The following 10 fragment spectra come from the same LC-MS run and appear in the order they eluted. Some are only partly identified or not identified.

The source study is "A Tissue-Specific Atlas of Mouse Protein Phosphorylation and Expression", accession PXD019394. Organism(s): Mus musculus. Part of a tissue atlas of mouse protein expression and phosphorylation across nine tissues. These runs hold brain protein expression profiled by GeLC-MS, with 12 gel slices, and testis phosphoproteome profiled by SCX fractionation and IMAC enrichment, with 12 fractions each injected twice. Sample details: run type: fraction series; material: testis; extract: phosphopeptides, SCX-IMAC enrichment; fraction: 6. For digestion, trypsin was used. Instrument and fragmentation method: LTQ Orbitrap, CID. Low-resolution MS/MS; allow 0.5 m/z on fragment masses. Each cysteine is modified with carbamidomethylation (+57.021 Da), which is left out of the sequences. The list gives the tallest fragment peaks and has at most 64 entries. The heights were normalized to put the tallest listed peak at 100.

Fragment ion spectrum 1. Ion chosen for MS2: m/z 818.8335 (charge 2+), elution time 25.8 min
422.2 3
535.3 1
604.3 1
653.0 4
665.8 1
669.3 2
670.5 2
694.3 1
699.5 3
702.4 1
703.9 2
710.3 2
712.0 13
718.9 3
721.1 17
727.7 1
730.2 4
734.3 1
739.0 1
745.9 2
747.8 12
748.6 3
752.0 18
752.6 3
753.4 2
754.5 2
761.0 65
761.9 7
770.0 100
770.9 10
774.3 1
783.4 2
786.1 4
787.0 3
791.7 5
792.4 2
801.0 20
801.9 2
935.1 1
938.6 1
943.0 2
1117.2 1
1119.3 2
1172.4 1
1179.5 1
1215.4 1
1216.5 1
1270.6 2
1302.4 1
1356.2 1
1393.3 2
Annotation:
y4 422.2
y6-98 604.3
y13^2 718.9
b7-17 730.2
y14-18^2 753.4
precursor-98^2 770.0
y8-98 792.4
First choice: ISQHGGS[+79.9663]STS[+79.9663]LSSTK
Confidence: low
Alternative assignments: IS[+79.9663]QHGGSSTS[+79.9663]LSSTK (very low); ISQHGGSST[+79.9663]S[+79.9663]LSSTK (very low); ISQHGGSS[+79.9663]TS[+79.9663]LSSTK (very low)
The fragments leave the site open.
Species: Mus musculus; Observed mass: 1635.652 Da

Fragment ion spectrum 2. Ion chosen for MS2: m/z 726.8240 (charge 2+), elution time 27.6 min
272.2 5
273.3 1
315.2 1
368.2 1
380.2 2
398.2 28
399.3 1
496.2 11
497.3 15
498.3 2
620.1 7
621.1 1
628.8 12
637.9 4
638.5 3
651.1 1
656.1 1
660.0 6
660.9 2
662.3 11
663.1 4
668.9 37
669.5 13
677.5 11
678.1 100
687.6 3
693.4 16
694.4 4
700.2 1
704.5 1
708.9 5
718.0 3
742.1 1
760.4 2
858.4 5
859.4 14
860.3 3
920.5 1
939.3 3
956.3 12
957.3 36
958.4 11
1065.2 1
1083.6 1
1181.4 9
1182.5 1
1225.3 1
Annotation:
y2 272.2
b4-98 398.2
b4-98 isotope 399.3
b4 496.2
y4 497.3
y4 isotope 498.3
b6-98 662.3
precursor-98^2 678.1
y6 693.4
y6 isotope 694.4
precursor-18^2 718.0
b8-98 858.4
y8-98 859.4
b8 956.3
y8 957.3
y8 isotope 958.4
b10-98 1083.6
b10 1181.4
b10 isotope 1182.5
First choice: ARST[+79.9663]PS[+79.9663]PVPQPR
Confidence: fairly high
Alternative assignments: ARS[+79.9663]TPS[+79.9663]PVPQPR (very low)
The fragments leave the site open.
Modified residues: phosphorylation on T4 and phosphorylation on S6; Molecular formula: C55H95N19O23P2; Share of listed intensity explained: 69%; Observed mass: 1451.633 Da

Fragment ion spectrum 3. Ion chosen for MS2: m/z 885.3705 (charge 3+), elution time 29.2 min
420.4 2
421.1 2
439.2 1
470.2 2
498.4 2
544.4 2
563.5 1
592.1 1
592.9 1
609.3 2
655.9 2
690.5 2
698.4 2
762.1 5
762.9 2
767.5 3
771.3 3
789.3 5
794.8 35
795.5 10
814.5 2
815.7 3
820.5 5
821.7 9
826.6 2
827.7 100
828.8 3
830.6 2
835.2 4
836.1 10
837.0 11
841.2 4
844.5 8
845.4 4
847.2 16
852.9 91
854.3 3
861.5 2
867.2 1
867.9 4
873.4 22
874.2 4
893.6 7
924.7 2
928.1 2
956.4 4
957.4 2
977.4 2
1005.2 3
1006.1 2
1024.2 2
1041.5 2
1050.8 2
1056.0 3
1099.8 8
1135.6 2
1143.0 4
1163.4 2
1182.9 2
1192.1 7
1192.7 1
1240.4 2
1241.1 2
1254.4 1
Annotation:
y8^2 420.4
y4 498.4
y13-98^2 690.5
y15-98^2 767.5
b10-98 771.3
y25-98^3 or y24^3 794.8
y25^3 827.7
y16-18^2 836.1
y17-98^2 844.5
precursor-98^3 852.9
y17^2 893.6
y20^2 1056.0
y21^2 1099.8
y24-98^2 1143.0
y23^2 1163.4
First choice: SSPGGASTGS[+79.9663]PGPGS[+79.9663]QEDVGGRAPPER
Confidence: high
Alternative assignments: none
Modified residues: phosphorylation on S10 and phosphorylation on S15; Molecular formula: C100H162N34O47P2; Share of listed intensity explained: 61%; Species: Mus musculus; Observed mass: 2653.090 Da

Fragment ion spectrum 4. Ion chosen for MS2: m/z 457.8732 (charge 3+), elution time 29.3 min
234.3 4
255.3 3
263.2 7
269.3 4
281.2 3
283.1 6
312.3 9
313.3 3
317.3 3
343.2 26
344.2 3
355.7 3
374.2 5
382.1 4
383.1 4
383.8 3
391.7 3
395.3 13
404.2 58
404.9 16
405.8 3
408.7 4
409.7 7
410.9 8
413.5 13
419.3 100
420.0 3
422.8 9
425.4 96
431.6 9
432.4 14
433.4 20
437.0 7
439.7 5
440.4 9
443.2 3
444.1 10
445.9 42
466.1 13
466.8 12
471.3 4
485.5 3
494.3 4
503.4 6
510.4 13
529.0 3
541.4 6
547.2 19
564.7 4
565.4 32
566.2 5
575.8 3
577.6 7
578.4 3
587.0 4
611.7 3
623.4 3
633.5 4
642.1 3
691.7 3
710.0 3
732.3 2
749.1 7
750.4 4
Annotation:
b3-98 269.3
y5^2 312.3
y3 343.2
y7-18^2 395.3
y7^2 404.2
b8-18^2 422.8
precursor-98^3 425.4
b8^2 431.6
y4 510.4
b5-18 547.2
b5 565.4
b5 isotope 566.2
y5 623.4
First choice: AKS[+79.9663]PTPSLS[+79.9663]PAR
Confidence: high
Alternative assignments: none
Modified residues: phosphorylation on S3 and phosphorylation on S9; Molecular formula: C52H92N16O23P2; Share of listed intensity explained: 42%; Species: Mus musculus; Observed mass: 1370.598 Da

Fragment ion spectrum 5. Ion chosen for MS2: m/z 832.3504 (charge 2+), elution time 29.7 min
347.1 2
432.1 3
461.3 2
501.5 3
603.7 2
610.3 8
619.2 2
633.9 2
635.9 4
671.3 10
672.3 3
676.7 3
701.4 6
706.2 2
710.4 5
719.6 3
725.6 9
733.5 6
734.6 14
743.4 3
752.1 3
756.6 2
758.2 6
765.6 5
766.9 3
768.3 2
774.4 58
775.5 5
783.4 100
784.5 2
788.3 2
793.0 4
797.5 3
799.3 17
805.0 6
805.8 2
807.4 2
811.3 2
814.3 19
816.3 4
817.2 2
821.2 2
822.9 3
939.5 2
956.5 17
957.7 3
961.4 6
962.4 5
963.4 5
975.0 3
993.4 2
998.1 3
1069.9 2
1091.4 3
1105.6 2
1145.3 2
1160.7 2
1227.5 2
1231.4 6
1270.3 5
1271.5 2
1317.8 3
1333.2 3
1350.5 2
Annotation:
y3 347.1
b12-98^2 or b6-98 610.3
y6 671.3
y6 isotope 672.3
b14-98^2 710.4
y7 758.2
y14^2 768.3
precursor-98^2 783.4
b7 805.0
b7 isotope 805.8
y9-17 939.5
y9 956.5
y13-98 1350.5
First choice: KSS[+79.9663]TGS[+79.9663]PTSPINAEK
Confidence: very low
Alternative assignments: KS[+79.9663]STGS[+79.9663]PTSPINAEK (very low); KSST[+79.9663]GS[+79.9663]PTSPINAEK (very low); KS[+79.9663]S[+79.9663]TGSPTSPINAEK (very low)
The fragments leave the site open.
Observed mass: 1662.686 Da

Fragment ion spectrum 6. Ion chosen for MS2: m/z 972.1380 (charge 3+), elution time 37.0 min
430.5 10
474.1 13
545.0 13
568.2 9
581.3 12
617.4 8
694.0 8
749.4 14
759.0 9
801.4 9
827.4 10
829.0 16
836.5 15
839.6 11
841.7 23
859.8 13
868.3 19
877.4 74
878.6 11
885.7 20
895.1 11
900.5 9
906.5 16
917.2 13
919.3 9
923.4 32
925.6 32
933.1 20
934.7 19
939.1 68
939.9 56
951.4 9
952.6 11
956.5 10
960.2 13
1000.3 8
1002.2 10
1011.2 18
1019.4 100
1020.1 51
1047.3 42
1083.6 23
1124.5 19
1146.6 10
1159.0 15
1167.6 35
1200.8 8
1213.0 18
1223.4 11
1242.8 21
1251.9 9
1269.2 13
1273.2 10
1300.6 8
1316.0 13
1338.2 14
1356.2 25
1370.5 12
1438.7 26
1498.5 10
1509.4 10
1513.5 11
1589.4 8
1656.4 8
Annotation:
y6 474.1
b6 581.3
y14^2 617.4
b8 749.4
y19^2 836.5
b18^2 841.7
b9 877.4
b9 isotope 878.6
b20-18^2 925.6
b20^2 934.7
b10-18 956.5
y23^2 1019.4
y12 1047.3
y24^2 1083.6
y13 1146.6
y26^2 1167.6
y28^2 1251.9
b28-18^2 1269.2
y29^2 1316.0
b30^2 1356.2
First choice: GNLQPAPAQPPGDPAAQASVSNGEDAGGGVGK
Confidence: fairly high
Alternative assignments: none
Modified residues: none; Molecular formula: C121H192N38O46; Share of listed intensity explained: 41%; Species: Mus musculus; Observed mass: 2913.392 Da

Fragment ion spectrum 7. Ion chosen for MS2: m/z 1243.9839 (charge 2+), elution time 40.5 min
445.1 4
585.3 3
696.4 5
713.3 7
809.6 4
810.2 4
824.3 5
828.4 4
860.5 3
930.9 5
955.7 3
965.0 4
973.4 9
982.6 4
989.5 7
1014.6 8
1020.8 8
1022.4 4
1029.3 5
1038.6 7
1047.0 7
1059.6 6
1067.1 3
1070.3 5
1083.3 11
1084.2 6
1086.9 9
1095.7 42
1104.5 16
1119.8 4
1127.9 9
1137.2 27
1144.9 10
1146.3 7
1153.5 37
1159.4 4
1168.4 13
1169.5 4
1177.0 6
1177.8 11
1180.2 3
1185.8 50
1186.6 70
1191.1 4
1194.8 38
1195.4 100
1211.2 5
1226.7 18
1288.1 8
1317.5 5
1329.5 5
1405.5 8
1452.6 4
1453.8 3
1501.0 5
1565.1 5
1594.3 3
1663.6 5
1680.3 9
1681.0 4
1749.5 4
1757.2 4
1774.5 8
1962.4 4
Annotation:
b5 585.3
b6-17 696.4
b6 713.3
b7-17 810.2
y7-98 824.3
b18-98^2 1047.0
b9 1083.3
b9 isotope 1084.2
b18-18^2 1086.9
b18^2 1095.7
b19-98^2 1104.5
b19-17^2 or b19-18^2 1144.9
b19^2 or b10-17 1153.5
precursor-98^2 1195.4
b12 1452.6
b14-17 1663.6
b14 1680.3
b15-98 1749.5
y14 1774.5
First choice: KQSQIQNQQSS[+79.9663]DLDS[+79.9663]DVEDY
Confidence: low
Alternative assignments: KQSQIQNQQS[+79.9663]SDLDS[+79.9663]DVEDY (low)
The fragments leave the site open.
Species: Mus musculus; Observed mass: 2485.953 Da

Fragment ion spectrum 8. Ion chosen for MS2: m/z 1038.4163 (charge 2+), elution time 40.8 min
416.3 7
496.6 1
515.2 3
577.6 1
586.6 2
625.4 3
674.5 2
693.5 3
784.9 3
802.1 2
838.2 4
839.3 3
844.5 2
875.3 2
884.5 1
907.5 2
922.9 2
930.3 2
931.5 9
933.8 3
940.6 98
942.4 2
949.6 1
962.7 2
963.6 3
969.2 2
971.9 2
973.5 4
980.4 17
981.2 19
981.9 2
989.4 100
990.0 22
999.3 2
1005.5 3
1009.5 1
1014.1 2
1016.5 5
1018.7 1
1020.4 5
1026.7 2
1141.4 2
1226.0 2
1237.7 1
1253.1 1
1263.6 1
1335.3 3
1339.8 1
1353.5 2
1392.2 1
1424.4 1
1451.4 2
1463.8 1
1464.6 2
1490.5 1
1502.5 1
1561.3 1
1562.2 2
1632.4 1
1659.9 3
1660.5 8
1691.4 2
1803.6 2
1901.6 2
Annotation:
y3 416.3
y4 515.2
y5 586.6
b5 625.4
y7 844.5
y8 973.5
precursor-98^2 989.4
b8-17 999.3
b9-98 1005.5
b8 1016.5
b11-98 1263.6
b12 1490.5
b14 1660.5
b16-98 1803.6
b16 1901.6
First choice: [-17.0265]-QVREES[+79.9663]GS[+79.9663]SEEEAVLQR
Confidence: low
Alternative assignments: [-17.0265]-QVREES[+79.9663]GSS[+79.9663]EEEAVLQR (very low); [-17.0265]-QVREESGS[+79.9663]S[+79.9663]EEEAVLQR (very low)
The fragments leave the site open.
Species: Mus musculus; Observed mass: 2074.818 Da

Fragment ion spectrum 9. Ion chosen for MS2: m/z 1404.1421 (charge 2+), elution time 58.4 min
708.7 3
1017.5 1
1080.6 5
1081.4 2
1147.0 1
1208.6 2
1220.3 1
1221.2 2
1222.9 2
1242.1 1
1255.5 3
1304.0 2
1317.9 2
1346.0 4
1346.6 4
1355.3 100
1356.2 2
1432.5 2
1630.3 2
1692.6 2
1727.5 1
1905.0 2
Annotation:
b9-98 1017.5
y9 1080.6
y9 isotope 1081.4
y10 1208.6
y21-98^2 1255.5
precursor-98^2 1355.3
First choice: SLS[+79.9663]FEMQPDELLEKPMSPMQYAR
Confidence: medium
Alternative assignments: S[+79.9663]LSFEMQPDELLEKPMSPMQYAR (very low)
The fragments leave the site open.
Species: Mus musculus; Observed mass: 2806.270 Da

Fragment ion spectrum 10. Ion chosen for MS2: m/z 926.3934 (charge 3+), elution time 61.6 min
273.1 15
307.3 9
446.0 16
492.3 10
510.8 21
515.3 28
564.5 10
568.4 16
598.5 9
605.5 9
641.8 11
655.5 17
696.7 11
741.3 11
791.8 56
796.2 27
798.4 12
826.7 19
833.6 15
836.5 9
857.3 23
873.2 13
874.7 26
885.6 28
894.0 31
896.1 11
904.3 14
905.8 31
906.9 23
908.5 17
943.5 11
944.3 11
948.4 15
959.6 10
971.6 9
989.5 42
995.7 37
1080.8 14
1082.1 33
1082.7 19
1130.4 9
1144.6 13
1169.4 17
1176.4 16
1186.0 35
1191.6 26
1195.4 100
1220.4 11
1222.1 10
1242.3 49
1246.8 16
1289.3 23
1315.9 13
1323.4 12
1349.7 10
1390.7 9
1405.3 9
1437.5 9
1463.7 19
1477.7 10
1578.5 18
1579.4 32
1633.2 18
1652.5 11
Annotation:
b11^2 598.5
y12^2 791.8
y6 836.5
y14^2 905.8
y7-17 948.4
y15^2 or b17^2 971.6
b10 1082.1
y18^2 1130.4
b20^2 1186.0
b11 or y19^2 1195.4
b21^2 1242.3
b22^2 1315.9
First choice: TSEAECSAMDLPEFEDEENWLFK
Confidence: fairly high
Alternative assignments: none
Modified residues: only the fixed ones; Molecular formula: C120H173N27O45S2; Share of listed intensity explained: 30%; Species: Mus musculus; Observed mass: 2776.158 Da